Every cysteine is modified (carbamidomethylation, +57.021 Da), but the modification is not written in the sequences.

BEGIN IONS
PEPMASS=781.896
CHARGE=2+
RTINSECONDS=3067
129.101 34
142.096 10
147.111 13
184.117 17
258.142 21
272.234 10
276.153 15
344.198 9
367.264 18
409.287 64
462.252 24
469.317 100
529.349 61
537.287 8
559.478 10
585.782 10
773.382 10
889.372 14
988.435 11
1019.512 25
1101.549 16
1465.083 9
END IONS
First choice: KTDAQSEEVISVEK
Est. probability: 45%
Lower-ranked matches: KTDAQSEEVLSVEK, probability 45%
Mass alone cannot separate the I and L versions.
Observed mass: 1561.777 Da
Fragment ions, assuming the first:
* 129.101 = y1-H2O
* 1019.512 = y9
* 462.252 = y4
* 258.142 = y2-H2O
* 1101.549 = b10
* 276.153 = y2
* 889.372 = b8
* 147.111 = y1
* 988.435 = b9
* 773.382 = precursor-NH3++
* 585.782 = b11-H2O++

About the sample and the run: The sample: organism: Nicotiana benthamiana. Proteolysis: trypsin. MS/MS on Orbitrap Exploris 480, fragmentation by HCD.